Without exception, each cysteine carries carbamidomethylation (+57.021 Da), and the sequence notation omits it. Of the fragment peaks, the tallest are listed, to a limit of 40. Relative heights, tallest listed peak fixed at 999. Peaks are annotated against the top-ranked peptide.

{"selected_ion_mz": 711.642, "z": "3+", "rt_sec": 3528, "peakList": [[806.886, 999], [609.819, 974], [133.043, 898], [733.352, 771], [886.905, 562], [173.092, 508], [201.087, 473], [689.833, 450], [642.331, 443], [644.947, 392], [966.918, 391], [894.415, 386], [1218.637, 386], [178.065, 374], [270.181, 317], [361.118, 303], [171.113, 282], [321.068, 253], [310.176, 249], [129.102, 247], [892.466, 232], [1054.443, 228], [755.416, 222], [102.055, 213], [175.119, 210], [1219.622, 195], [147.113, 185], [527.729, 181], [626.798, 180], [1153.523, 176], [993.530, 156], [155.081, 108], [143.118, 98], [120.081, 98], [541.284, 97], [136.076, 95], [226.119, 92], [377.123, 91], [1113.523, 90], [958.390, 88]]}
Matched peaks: 102.055 = imm E, 120.081 = imm F, 133.043 = imm C(cam), 173.092 = a2, 175.119 = y1, 201.087 = b2, 226.119 = internal PQ, 321.068 = internal CC, 361.118 = b3, 541.284 = y4, 609.819 = y10++, 642.331 = y5, 644.947 = y15+++, 689.833 = y11++, 733.352 = y12++, 755.416 = y6, 806.886 = y13++, 886.905 = y14++, 892.466 = y7, 966.918 = y15++, 993.530 = y8, 1218.637 = y10
Candidate: AECCFSCPQTHITHTQR [high, 99%]
Modifications: only the fixed ones
Elemental formula: C86H133N29O29S3
Backbone bonds with an ion: 12 of 16
Protein's organism: Homo sapiens
Measured neutral mass: 2131.904 Da
Stretches of unproven order: A1-E2, P8-Q9, H14-Q16
Probably mixed in: AVVVCPKDEDYK, 2+, precursor 711.85. Ions: 147.113 = y1, 171.113 = b2, 270.181 = b3, 310.176 = y2, 894.415 = y7, 1113.523 = b10, 1153.523 = y9

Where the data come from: Sampled organism(s): Homo sapiens. Sample conditions: material: cell line; strain: OVCA433. Protease used: trypsin. Peptide fragmentation: HCD.